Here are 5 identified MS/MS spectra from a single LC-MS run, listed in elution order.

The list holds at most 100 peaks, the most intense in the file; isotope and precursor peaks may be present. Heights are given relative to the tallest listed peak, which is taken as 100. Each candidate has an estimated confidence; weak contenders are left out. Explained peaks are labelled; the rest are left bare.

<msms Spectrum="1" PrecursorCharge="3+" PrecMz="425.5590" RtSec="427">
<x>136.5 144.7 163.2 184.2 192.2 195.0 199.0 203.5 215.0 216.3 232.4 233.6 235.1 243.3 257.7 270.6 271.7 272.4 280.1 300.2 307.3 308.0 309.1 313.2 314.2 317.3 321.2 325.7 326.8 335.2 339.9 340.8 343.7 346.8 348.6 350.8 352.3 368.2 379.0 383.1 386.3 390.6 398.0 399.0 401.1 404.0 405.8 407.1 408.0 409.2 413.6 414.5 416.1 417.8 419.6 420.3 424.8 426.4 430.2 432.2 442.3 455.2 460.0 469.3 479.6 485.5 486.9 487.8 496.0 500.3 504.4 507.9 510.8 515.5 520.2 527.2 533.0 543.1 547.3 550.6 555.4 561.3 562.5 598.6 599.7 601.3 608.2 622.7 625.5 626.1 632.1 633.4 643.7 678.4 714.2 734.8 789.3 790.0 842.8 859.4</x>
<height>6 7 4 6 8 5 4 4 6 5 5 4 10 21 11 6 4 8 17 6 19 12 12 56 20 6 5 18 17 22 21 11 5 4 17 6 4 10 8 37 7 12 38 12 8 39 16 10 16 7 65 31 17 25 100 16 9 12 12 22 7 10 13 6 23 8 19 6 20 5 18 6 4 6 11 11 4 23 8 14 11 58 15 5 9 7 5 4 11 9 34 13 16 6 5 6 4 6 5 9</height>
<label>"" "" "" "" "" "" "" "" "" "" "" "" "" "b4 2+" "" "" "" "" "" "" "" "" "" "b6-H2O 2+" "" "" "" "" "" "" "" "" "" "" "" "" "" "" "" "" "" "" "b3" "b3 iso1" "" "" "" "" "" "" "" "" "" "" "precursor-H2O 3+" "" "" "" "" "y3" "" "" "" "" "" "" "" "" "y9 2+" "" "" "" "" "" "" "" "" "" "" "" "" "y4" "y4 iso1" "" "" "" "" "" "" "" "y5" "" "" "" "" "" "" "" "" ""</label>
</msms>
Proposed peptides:
1) RKISGTAEC(+57.02)PR 0.98

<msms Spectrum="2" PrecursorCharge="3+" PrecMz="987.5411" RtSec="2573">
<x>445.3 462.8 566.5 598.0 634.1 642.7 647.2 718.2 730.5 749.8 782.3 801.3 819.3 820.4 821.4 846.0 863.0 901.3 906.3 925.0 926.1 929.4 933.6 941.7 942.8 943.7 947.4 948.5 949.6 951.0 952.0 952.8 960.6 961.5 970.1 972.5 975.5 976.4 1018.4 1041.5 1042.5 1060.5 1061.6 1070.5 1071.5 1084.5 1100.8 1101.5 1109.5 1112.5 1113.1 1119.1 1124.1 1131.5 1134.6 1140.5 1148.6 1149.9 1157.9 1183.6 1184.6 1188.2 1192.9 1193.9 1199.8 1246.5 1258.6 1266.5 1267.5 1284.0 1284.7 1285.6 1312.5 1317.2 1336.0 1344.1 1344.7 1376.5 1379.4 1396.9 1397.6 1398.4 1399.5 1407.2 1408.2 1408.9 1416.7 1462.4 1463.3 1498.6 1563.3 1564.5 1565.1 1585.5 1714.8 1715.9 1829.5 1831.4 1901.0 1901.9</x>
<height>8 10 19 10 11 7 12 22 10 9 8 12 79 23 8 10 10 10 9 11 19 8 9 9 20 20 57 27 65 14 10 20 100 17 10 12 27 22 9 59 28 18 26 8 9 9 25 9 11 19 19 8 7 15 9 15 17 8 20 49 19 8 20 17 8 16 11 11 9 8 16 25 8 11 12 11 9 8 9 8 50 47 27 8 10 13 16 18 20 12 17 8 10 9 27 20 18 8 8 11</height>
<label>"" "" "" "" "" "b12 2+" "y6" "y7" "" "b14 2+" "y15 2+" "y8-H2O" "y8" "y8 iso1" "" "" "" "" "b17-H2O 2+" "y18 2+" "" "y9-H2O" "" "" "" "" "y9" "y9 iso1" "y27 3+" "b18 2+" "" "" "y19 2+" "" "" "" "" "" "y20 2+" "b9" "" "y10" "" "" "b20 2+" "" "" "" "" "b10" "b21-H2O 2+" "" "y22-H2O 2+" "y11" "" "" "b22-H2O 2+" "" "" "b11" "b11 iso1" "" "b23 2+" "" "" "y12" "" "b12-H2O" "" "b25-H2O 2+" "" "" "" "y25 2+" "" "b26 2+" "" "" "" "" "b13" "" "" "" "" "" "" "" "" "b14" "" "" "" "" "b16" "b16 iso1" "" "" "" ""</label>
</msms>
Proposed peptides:
1) DVLVIRTEDAATITSEDALKTAALSTQK 0.99

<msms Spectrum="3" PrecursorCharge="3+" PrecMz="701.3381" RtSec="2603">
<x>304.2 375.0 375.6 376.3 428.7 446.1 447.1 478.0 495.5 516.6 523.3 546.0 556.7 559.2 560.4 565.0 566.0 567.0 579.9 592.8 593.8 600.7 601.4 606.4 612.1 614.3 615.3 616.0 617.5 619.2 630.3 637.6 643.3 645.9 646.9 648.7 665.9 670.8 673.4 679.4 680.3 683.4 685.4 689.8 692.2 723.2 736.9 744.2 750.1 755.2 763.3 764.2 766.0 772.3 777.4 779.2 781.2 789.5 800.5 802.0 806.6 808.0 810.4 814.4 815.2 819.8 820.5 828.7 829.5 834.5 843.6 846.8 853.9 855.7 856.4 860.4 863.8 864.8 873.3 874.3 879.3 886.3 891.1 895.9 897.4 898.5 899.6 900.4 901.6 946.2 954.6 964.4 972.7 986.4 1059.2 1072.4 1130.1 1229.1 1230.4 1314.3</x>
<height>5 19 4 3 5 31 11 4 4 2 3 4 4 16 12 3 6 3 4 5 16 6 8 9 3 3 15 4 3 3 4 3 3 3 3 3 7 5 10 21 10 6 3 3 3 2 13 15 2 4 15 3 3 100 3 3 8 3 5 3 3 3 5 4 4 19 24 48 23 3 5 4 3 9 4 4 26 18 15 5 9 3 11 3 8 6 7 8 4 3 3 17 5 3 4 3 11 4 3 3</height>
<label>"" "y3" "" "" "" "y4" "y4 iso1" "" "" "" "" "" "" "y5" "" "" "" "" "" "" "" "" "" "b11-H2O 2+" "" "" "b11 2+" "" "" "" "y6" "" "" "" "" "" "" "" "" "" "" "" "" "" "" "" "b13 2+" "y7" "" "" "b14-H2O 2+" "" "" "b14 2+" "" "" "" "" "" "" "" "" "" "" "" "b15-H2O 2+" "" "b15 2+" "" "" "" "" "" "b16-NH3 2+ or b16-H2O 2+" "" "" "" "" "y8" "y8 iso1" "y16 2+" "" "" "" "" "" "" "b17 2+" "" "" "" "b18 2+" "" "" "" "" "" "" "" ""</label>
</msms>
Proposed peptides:
1) TGWDSDHLFAVENALAAER 0.99

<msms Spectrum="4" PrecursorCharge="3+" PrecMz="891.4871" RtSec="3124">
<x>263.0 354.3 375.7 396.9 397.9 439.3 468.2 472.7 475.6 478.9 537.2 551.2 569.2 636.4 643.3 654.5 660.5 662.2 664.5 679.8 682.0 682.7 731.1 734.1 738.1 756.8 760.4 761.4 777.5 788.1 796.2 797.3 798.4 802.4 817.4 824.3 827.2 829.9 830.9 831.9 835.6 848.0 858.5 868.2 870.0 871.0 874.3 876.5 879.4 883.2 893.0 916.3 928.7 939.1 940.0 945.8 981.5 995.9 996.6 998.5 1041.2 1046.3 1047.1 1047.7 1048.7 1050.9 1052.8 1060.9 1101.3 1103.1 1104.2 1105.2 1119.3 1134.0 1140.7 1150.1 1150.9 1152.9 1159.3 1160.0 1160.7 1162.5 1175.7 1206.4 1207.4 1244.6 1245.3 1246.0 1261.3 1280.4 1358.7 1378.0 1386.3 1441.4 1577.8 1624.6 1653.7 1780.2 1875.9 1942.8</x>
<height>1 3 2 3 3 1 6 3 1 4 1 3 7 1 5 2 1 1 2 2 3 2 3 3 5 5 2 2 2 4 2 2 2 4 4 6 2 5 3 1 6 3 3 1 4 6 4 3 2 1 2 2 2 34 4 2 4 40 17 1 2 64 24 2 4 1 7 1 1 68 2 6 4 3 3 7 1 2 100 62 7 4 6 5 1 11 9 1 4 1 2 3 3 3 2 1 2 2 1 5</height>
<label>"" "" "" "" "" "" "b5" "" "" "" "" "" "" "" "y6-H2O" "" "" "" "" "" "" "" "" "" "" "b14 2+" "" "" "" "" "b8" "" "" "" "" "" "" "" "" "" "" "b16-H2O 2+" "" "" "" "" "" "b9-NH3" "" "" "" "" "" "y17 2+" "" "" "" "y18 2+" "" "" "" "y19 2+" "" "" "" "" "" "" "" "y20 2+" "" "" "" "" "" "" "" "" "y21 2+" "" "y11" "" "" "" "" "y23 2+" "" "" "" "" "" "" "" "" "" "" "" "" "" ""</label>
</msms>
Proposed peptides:
1) AIGIIITNPEFEDVLSLEGVADTKK 0.90

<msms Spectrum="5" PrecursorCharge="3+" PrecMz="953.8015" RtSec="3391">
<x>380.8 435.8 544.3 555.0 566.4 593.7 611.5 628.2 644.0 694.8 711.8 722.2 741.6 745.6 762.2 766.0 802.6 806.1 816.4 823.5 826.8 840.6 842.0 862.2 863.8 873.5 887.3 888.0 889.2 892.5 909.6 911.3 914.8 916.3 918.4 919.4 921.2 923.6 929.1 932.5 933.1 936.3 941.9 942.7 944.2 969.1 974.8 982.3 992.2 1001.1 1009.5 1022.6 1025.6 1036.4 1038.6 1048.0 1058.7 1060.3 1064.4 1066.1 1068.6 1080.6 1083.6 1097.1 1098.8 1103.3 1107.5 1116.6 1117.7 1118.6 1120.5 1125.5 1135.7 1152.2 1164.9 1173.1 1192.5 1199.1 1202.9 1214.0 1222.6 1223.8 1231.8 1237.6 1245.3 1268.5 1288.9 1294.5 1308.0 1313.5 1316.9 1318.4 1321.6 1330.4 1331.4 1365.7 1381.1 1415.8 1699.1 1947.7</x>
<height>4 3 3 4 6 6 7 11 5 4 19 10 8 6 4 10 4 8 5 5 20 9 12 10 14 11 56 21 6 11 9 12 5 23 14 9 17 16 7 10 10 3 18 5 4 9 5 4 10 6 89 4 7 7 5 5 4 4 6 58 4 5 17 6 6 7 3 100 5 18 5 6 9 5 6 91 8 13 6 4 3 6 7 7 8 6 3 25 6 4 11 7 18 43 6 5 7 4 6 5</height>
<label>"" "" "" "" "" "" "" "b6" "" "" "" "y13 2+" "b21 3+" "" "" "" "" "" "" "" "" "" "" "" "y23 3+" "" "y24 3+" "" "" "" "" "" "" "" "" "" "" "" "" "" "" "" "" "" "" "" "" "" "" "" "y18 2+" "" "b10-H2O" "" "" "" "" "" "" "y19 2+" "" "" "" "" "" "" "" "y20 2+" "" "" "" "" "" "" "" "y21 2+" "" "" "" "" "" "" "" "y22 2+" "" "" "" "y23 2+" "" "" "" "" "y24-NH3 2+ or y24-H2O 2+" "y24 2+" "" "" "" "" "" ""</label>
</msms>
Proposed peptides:
1) SIANEITLSNEEDGVAHAIEKWAFQS 0.99

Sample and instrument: Sampled organism(s): Trichococcus patagoniensis. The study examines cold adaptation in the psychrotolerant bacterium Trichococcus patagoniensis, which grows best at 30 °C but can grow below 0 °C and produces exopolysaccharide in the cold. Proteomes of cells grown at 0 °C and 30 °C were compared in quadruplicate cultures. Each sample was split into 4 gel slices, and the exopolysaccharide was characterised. Recorded for this sample: strain: DSM 18806T; material: cells; treatment: growth at 30 °C; extract: French press lysate, in-gel tryptic digest; fraction: gel slice c. The proteins had been digested by trypsin. The mass spectrometer used was LTQ Orbitrap, with CID as the fragmentation method. Fragment masses are of low resolution, good to about 0.5 m/z.